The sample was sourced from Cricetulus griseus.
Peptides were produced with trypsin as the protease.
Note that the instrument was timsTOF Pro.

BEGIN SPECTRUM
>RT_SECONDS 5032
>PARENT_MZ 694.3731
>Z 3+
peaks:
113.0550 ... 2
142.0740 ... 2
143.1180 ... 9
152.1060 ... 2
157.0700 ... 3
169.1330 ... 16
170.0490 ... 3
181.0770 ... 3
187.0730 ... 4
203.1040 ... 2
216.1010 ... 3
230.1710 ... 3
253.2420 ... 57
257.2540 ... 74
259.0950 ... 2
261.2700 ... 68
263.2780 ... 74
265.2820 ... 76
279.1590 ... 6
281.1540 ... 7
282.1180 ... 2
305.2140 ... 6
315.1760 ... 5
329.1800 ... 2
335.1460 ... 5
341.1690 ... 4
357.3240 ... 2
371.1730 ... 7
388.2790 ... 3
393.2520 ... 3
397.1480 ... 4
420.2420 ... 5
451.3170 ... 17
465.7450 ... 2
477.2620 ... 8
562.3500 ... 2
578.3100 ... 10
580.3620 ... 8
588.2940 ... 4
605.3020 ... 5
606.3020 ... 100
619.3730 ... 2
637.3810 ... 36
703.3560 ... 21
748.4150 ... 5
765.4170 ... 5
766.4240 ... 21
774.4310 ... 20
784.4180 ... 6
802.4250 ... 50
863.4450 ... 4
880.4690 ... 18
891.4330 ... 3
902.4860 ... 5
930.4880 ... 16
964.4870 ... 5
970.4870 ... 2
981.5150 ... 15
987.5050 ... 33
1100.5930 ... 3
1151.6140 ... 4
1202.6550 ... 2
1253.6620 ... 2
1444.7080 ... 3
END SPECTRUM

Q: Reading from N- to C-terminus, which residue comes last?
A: Lysine, symbol K.

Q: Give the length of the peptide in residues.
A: Its length is 14 residues.

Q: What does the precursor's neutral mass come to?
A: Using (m/z − 1.00728) × 3, the mass is 2080.097 Da.

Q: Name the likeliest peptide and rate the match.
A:
#1 [TMTpro]-DGEPVQGLTNEGEK[TMTpro] [0.99]

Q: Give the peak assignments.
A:
| m/z | ion |
|---|---|
| 187.0730 | internal GE |
| 305.2140 | tag ion |
| 329.1800 | internal LTN |
| 420.2420 | b1 |
| 451.3170 | y1 |
| 477.2620 | b2 |
| 562.3500 | y2-H2O |
| 578.3100 | a3 |
| 580.3620 | y2 |
| 588.2940 | b3-H2O |
| 606.3020 | b3 |
| 619.3730 | y3-H2O |
| 637.3810 | y3 |
| 703.3560 | b4 |
| 748.4150 | y4-H2O |
| 766.4240 | y4 |
| 774.4310 | a5 |
| 784.4180 | b5-H2O |
| 802.4250 | b5 |
| 863.4450 | y5-NH3 |
| 880.4690 | y5 |
| 902.4860 | a6 |
| 930.4880 | b6 |
| 964.4870 | y6-NH3 |
| 970.4870 | b7-NH3 |
| 981.5150 | y6 |
| 987.5050 | b7 |
| 1100.5930 | b8 |
| 1151.6140 | y8 |
| 1444.7080 | b11 |